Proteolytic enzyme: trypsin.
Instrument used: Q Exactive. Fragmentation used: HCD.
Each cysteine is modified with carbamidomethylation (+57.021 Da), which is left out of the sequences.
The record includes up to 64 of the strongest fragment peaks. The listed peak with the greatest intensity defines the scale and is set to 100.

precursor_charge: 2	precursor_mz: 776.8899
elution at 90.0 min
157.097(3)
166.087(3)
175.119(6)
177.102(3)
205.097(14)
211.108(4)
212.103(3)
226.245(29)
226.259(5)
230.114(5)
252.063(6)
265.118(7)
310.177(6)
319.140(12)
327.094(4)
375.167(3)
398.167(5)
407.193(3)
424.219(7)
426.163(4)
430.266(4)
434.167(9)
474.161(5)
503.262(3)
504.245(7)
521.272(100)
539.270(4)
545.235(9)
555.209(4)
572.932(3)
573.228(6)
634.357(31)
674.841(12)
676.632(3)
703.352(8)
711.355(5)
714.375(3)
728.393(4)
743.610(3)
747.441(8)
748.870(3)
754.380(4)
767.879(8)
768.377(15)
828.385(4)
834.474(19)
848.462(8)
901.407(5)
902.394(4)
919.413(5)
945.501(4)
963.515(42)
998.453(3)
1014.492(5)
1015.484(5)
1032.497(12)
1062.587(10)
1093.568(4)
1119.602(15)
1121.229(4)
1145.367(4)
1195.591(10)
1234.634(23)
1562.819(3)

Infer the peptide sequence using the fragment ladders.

The precursor ion at m/z 776.8899 carries charge 2+, so its neutral mass is 1551.765 Da.

y series, read from the C-terminus, starting from water plus a proton (19.018):
y2 310.177: +291.159 = a gap (could be K + Y, in either order)
y3 424.219: +114.042 = N
y4 521.272: +97.053 = P
y5 634.357: +113.085 = L/I
y6 747.441: +113.084 = L/I
y7 834.474: +87.033 = S
y8 963.515: +129.041 = E
y9 1062.587: +99.072 = V
y10 1119.602: +57.015 = G
y11 1234.634: +115.032 = maybe D
Step from the final y ion to the whole peptide (MH+): 318.14 = residues left unassigned

b series, N-terminal residue first, counted from a proton (1.007):
b2 205.097: +204.090 = a gap (could be F + G, in either order)
b3 319.140: +114.043 = N
b4 434.167: +115.027 = maybe D
b ion 919.413: +485.246 = residues left unassigned
b ion 1032.497: +113.084 = L/I

Sequence with mass gaps: {204.090}N{115.027}GVESLLPN{291.159}. L is written for L/I.

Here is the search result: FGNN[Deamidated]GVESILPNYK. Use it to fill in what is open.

204.090 = FG (calculated 204.090)
115.027 = N[Deamidated] (calculated 115.027)
291.159 = YK (calculated 291.158)
Its calculated mass is 1551.757 Da, and the precursor gives 1551.765.

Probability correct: 0.99
Peak assignments:
157.097 internal-GV
177.102 a2
205.097 b2
212.103 internal-PN
310.177 y2
319.140 b3
375.167 internal-PNY
407.193 y3-NH3
424.219 y3
434.167 b4
474.161 b5-NH3
503.262 y4-H2O
504.245 y4-NH3
521.272 y4
573.228 b6-NH3
634.357 y5
674.841 y12++
703.352 y13++
747.441 y6
767.879 p-H2O++
768.377 p-NH3++
834.474 y7
901.407 b9-H2O
902.394 b9-NH3
919.413 b9
945.501 y8-H2O
963.515 y8
1014.492 b10-H2O
1032.497 b10
1062.587 y9
1119.602 y10
1234.634 y11